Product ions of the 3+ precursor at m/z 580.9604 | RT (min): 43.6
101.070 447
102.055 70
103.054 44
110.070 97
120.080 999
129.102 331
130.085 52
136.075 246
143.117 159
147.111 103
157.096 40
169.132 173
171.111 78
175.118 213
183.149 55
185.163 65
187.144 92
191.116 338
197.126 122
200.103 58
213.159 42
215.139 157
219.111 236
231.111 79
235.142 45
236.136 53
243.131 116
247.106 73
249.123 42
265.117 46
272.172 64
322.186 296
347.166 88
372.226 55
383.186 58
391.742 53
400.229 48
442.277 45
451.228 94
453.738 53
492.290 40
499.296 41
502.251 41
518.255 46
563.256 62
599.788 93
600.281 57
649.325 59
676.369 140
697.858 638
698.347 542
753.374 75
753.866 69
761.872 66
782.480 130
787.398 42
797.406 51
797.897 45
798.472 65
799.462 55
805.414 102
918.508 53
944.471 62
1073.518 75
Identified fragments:
101.07 Imm-Q
102.06 Imm-E
120.08 Imm-F
136.08 Imm-Y
169.13 int. PV-CO
175.12 y1
191.12 a2
197.13 int. PV
200.10 int. AQ
219.11 b2
322.19 y2
347.17 b3
451.23 y3
453.74 y7^2+
518.26 y8^2+
599.79 y9^2+
649.33 y10^2+
697.86 y11^2+
753.37 y12-NH3^2+
761.87 y12^2+
797.41 y13^2+
Suggested sequence: FAQPVYEAIRDEFR, firm
PTMs: none
Formula: C80H117N21O23
Precursor error: -2.2 ppm
Explained intensity: 55%
Backbone bonds with an ion: 10 of 13
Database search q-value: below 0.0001
Source protein: Aspartyl protease AED3 (AED3, O04496)
Species: Arabidopsis thaliana
Measured neutral mass: 1739.859 Da
Order taken from the database: A8-D11

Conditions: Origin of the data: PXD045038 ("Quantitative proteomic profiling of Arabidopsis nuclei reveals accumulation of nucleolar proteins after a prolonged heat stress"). This sample is of Arabidopsis thaliana origin. Experimental condition: strain: Col-0; material: seedling nuclei; time: 15-day-old seedlings; medium: MS medium with 1% sucrose; extract: nuclear protein extract. Protein digestion was performed with trypsin. The peptides were measured on Q Exactive Plus.